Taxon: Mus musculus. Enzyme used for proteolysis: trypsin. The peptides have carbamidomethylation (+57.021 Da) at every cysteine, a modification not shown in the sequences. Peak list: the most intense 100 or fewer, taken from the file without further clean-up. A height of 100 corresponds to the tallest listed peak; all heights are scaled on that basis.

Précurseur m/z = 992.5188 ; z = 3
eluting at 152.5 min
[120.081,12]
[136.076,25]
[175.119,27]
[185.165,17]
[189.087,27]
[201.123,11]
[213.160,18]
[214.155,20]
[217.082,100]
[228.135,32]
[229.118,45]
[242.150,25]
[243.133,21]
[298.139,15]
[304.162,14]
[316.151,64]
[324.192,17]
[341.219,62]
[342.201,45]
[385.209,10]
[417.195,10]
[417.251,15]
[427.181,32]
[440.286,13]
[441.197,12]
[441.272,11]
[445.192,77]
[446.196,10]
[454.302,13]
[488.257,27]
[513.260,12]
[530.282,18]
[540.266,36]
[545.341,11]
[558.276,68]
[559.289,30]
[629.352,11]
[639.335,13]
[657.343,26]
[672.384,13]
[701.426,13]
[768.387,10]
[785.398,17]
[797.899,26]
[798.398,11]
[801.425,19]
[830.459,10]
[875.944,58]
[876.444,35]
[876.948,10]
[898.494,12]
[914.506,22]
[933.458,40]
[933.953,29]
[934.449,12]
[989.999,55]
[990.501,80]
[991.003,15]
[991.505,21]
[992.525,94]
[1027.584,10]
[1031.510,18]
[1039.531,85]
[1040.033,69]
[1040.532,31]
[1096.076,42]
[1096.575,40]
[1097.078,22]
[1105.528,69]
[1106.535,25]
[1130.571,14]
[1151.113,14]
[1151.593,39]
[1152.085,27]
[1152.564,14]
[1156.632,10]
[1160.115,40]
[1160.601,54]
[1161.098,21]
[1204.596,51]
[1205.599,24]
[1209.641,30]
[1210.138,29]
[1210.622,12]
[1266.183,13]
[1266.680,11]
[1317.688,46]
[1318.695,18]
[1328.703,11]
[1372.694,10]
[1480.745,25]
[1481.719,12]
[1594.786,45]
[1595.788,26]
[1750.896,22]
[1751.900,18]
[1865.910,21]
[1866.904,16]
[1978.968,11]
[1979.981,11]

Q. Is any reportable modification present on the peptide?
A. Yes, this peptide carries formylation on K21.

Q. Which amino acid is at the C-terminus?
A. R (arginine).

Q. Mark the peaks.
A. b2 217.082, precursor³⁺ 992.525, y17²⁺ 1039.531, y7 990.501, b4 445.192, y8 1105.528, y17²⁺ M+1 1040.033, b5 558.276, b3 316.151, internal LVQ 341.219, y14²⁺ 875.944, y16²⁺ 989.999, y9 1204.596, y10 1317.688, y12 1594.786, internal VEL 342.201, internal EV 229.118, y18²⁺ 1096.076, y18²⁺ M+1 1096.575, y15²⁺ 933.458, y19²⁺ 1160.115, y19-NH3²⁺ 1151.593, b5-H2O 540.266, y14²⁺ M+1 876.444, b4-H2O 427.181, internal VQ 228.135, y17²⁺ M+2 1040.532, y20²⁺ 1209.641, y15²⁺ M+1 933.953, y20²⁺ M+1 1210.138, y19-NH3²⁺ M+1 1152.085, a2 189.087, y1 175.119, y12²⁺ 797.899, y12 M+1 1595.788, b6 657.343, y8 M+1 1106.535, imm. Y 136.076, y11 1480.745, internal QI 242.150, y9 M+1 1205.599, y18²⁺ M+2 1097.078, y14 1750.896, y15 1865.910, internal EL 243.133, y7 M+1 991.505, internal QI-CO 214.155, y14 M+1 1751.900, y10 M+1 1318.695, a5 530.282, internal LV 213.160, b7 785.398, internal VEL-H2O 324.192, internal LV-CO 185.165, y15 M+1 1866.904, y3 417.251, b3-H2O 298.139, y19-H2O²⁺ 1151.113, y2 304.162, y21²⁺ 1266.183, internal LVQI 454.302, b6-H2O 639.335, y5 701.426, internal VQIV 440.286, y15²⁺ M+2 934.449, b8 898.494, y21²⁺ M+1 1266.680, y16 1978.968, internal VELV 441.272, y4 545.341, internal EV-CO 201.123, y12²⁺ M+1 798.398, a6 629.352, y16 M+1 1979.981, a4 417.195, b4 M+1 446.196, y14²⁺ M+2 876.948, b7-NH3 768.387, internal VIDG 385.209

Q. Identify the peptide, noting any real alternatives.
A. SEVELVQIVIDGVNYLVDCEK(+27.99)KLER, 0.85